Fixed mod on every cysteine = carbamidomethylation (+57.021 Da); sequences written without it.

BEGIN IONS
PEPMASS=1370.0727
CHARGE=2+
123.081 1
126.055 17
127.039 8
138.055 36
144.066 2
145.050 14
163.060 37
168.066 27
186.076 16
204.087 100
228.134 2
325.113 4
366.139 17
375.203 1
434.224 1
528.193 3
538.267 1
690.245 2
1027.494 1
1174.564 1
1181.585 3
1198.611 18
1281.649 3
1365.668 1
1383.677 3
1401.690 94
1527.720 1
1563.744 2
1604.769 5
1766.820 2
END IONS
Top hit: INFYLN[Glycan:HexNAc2Hex7]GTEK, 90%
Mods: an N-glycan of composition HexNAc2Hex7 on N6
Elemental formula: C113H179N15O62
Share of listed intensity explained: 77%
Bond coverage: 4 of 9
Order not fixed by the main ion series: I1-N2, L5-N6, G7-K10
Explained peaks:
138.055	HexNAc fragment
144.066	HexNAc fragment
168.066	HexNAc-2H2O
186.076	HexNAc-H2O
204.087	HexNAc
228.134	b2
366.139	HexHexNAc
375.203	b3
434.224	y4
528.193	Hex2HexNAc
538.267	b4
1198.611	Y0
1401.690	Y1
1604.769	Y2
1766.820	Y3

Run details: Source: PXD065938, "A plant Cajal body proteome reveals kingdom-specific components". Sample organism: Nicotiana benthamiana. Conditions of this sample: material: leaf; extract: streptavidin-enriched biotinylated proteins; treatment: biotin labelling; method: Q Exactive HF, top7; pooled peak list. Cleaved with trypsin. These are deconvoluted peaks, so an ion of higher charge, the precursor included, can appear at its 1+ m/z.